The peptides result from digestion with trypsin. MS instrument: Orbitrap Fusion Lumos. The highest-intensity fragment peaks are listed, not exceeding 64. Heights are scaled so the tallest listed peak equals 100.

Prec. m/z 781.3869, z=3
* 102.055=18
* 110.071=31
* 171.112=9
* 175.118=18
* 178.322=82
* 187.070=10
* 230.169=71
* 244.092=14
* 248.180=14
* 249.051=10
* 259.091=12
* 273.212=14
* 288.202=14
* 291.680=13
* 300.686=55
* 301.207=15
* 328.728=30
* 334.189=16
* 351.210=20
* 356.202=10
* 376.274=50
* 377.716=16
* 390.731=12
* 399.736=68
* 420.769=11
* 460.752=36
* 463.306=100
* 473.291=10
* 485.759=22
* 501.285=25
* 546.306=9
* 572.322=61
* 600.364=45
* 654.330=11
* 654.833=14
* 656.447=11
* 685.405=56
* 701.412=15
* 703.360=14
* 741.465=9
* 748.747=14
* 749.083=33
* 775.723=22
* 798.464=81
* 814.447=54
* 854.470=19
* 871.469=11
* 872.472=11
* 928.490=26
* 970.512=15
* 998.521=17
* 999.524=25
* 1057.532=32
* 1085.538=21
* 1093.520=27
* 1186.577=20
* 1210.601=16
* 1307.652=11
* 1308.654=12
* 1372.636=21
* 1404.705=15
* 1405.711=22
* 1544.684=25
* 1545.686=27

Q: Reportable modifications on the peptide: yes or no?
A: Yes. The peptide carries the following: a TMT 6/10/11-plex tag on the N-terminus, deamidation on Q3 and a TMT 6/10/11-plex tag on K19.

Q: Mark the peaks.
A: 376.274 = y1 +K(+229.16) | 463.306 = y2 +S | 600.364 = y3 +H | 300.686 = y3++ | 701.412 = y4 +T | 351.210 = y4++ | 798.464 = y5 +P | 399.736 = y5++ | 970.512 = y7 +GD | 485.759 = y7++ | 1085.538 = y8 +D | 301.207 = b1 +(+229.16)-A | 501.285 = b3 +AQ(+0.98) | 572.322 = b4 +A | 685.405 = b5 +L | 814.447 = b6 +E | 871.469 = b7 +G | 928.490 = b8 +G | 1057.532 = b9 +E | 1186.577 = b10 +E | 1372.636 = b12 +AD | 1544.684 = b14 +GD | 291.680 = y3-H2O++ | 390.731 = y5-H2O++ | 273.212 = a1 | 473.291 = a3 | 187.070 = int. EG | 244.092 = int. EGG | 259.091 = int. EE | 102.055 = imm(E) | 110.071 = imm(H) | 230.169 = intact tag | 872.472 = b7 isotope | 1545.686 = b14 isotope

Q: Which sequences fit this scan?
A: (+229.16)-AAQ(+0.98)ALEGGEEADGDPTHSK(+229.16)
Match confidence: fairly confident

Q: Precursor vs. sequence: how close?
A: Taking 781.3886 as the calculated m/z, the error equals -2.2 ppm.

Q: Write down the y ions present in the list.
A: y1, y2, y3, y4, y5, y7 and y8.